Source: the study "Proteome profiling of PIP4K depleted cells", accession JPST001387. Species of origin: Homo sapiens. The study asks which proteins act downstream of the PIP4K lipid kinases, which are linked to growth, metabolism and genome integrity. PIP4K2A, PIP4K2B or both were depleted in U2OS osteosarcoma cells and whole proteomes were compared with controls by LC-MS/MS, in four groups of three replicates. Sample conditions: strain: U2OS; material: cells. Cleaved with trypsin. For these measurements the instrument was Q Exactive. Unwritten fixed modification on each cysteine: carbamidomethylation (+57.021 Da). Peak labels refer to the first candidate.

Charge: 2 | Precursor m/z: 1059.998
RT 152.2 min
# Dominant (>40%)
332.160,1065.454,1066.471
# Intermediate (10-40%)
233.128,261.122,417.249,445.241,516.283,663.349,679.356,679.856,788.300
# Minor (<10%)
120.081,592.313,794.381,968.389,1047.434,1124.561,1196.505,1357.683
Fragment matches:
m/z 968.389: y8
m/z 1065.454: y9 +P
m/z 1196.505: y10 +M
m/z 592.313: b5
m/z 261.122: y2-NH3
m/z 1047.434: y9-H2O
m/z 332.160: PYA internal
m/z 445.241: PYAL internal
m/z 516.283: PYALA internal
m/z 663.349: PYALAF internal
m/z 120.081: F immonium
Candidates, best first: {"LFPYALAFMPPGYEEDMK": "60%", "none of these": "40%"}
Neutral mass: 2117.981 Da